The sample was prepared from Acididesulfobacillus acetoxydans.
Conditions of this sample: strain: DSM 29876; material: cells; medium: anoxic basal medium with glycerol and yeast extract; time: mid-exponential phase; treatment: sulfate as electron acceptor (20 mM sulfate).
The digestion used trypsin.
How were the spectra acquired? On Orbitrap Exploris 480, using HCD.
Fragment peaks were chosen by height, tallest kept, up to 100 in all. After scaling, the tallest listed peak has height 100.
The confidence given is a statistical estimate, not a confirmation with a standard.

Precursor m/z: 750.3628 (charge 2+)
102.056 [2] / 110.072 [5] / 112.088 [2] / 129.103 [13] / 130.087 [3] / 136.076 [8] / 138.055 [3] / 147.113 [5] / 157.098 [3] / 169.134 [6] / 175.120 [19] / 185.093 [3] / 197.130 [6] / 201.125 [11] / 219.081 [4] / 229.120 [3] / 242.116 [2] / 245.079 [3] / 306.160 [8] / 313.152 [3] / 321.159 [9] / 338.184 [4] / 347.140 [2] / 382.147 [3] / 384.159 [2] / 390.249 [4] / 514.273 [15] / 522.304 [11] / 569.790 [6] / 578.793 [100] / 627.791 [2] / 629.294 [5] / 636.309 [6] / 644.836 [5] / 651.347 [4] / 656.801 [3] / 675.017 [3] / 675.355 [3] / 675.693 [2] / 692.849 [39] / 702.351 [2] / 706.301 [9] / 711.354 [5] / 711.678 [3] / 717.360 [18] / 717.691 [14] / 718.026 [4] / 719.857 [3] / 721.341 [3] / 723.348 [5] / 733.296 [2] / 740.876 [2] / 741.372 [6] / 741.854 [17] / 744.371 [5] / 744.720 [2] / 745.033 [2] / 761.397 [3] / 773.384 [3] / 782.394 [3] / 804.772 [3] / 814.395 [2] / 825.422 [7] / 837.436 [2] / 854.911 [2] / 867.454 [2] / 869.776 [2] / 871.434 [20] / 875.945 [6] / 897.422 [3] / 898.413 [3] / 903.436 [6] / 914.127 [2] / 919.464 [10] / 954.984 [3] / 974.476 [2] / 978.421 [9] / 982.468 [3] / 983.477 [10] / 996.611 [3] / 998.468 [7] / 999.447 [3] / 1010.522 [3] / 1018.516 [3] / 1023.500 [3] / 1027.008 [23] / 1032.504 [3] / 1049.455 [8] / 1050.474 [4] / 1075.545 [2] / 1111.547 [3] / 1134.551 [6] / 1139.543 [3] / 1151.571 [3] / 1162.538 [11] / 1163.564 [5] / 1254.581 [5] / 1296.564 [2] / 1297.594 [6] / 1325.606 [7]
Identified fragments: 175.120 (y1); 338.184 (y2); 522.304 (y4); 651.347 (y5); 871.434 (y7); 514.273 (y8 2+); 578.793 (y9 2+); 636.309 (y10 2+); 692.849 (y11 2+); 229.120 (b2); 629.294 (b5); 978.421 (b8); 1049.455 (b9); 1162.538 (b10); 1325.606 (b11); 321.159 (y2-NH3); 1010.522 (y8-NH3); 1139.543 (y9-NH3); 569.790 (y9-H2O 2+); 1254.581 (y10-NH3); 627.791 (y10-NH3 2+); 201.125 (a2); 1134.551 (a10); 741.854 (prec-NH3 2+); 245.079 (int DE); 102.056 (imm. E); 112.088 (imm. R-NH3); 136.076 (imm. Y)
Possible peptides:
* DIDERGYEAIYR 99%
Modified residues: none
Monoisotopic mass: 1498.7052 Da
Mass error: +3.9 ppm
Share of listed intensity explained: 50%
Cleavages seen: 10 of 11
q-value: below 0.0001
Source protein: Alcohol dehydrogenase (DEACI_1273, A0A8S0X475)
Protein positions: 377-388
Species: Acididesulfobacillus acetoxydans
Measured neutral mass: 1498.711 Da
Residues whose order the peaks leave open: G6-Y7
Probable second peptide in the scan: AM(ox)YIM(ox)GEDPVLTDADANHVR, 3+, precursor 750.68. Ions: 219.081 (b2); 382.147 (b3); 711.354 (y6); 782.394 (y7); 897.422 (y8); 998.468 (y9); 1111.547 (y10)